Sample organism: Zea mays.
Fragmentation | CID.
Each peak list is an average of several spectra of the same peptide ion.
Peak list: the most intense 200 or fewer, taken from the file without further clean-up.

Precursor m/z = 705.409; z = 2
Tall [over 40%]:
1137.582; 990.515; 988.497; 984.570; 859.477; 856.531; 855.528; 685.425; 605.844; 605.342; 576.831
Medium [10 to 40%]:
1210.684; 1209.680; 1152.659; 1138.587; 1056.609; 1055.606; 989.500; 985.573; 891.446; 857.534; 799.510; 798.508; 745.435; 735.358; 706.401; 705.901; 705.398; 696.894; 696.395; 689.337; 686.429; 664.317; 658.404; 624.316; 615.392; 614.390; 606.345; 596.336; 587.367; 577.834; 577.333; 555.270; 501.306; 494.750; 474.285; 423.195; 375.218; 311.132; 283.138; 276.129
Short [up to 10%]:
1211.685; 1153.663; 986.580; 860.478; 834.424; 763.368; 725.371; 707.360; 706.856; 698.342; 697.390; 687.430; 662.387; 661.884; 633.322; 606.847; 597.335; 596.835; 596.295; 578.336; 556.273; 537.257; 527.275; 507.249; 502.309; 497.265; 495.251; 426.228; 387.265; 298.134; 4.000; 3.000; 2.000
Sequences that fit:
1. SIGPAEGLALNLVR: 99%
PTMs: none
Chemical formula: C62H108N18O19
Matched intensity: 64%
Order not shown by the fragments: L12-R14
Fragment ions: 855.528 = y8 | 605.342 = y12^2+ | 685.425 = y6 | 605.844 = y12^2+ M+1 | 576.831 = y11^2+ | 856.531 = y8 M+1 | 984.570 = y9 | 577.333 = y11^2+ M+1 | 705.398 = precursor^2+ | 614.390 = y5 | 686.429 = y6 M+1 | 798.508 = y7 | 985.573 = y9 M+1 | 1055.606 = y10 | 1209.680 = y12 | 606.345 = y12^2+ M+2 | 705.901 = precursor^2+ M+1 | 501.306 = y4 | 857.534 = y8 M+2 | 1210.684 = y12 M+1 | 696.395 = precursor-H2O^2+ | 1056.609 = y10 M+1 | 799.510 = y7 M+1 | 577.834 = y11^2+ M+2 | 615.392 = y5 M+1 | 706.401 = precursor^2+ M+2 | 696.894 = precursor-H2O^2+ M+1 | 1152.659 = y11 | 555.270 = b6 | 596.336 = y12-H2O^2+ | 596.835 = y12-H2O^2+ M+1 | 697.390 = precursor-H2O^2+ M+2 | 537.257 = b6-H2O | 986.580 = y9 M+2 | 687.430 = y6 M+2 | 1153.663 = y11 M+1 | 502.309 = y4 M+1 | 725.371 = b8 | 606.847 = y12^2+ M+3 | 527.275 = a6 | 1211.685 = y12 M+2 | 298.134 = internal-PAE | 597.335 = y12-H2O^2+ M+2 | 661.884 = y13^2+ | 662.387 = y13^2+ M+1 | 426.228 = b5 | 578.336 = y11^2+ M+3 | 387.265 = y3 | 556.273 = b6 M+1